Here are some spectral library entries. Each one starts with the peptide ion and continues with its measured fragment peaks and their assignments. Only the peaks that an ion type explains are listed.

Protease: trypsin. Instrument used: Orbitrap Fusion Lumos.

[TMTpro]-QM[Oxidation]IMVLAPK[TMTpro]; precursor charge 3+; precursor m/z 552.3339
mz 274.6893 intens 0.250 (y2(2+))
mz 305.2136 intens 0.072 (tag ion)
mz 433.2717 intens 0.231 (b1)
mz 451.3188 intens 0.328 (y1)
mz 516.3083 intens 0.044 (b2-64)
mz 548.3713 intens 1.000 (y2)
mz 580.3068 intens 0.483 (b2)
mz 601.3983 intens 0.033 (y3-18)
mz 619.4082 intens 0.141 (y3)
mz 629.3888 intens 0.043 (b3-64)
mz 665.3929 intens 0.061 (a3)
mz 693.3907 intens 0.538 (b3)
mz 732.4977 intens 0.054 (y4)
mz 760.4330 intens 0.090 (b4-64)
mz 824.4307 intens 0.359 (b4)
mz 859.4988 intens 0.056 (b5-64)
mz 923.4988 intens 0.204 (b5)
Certainty: high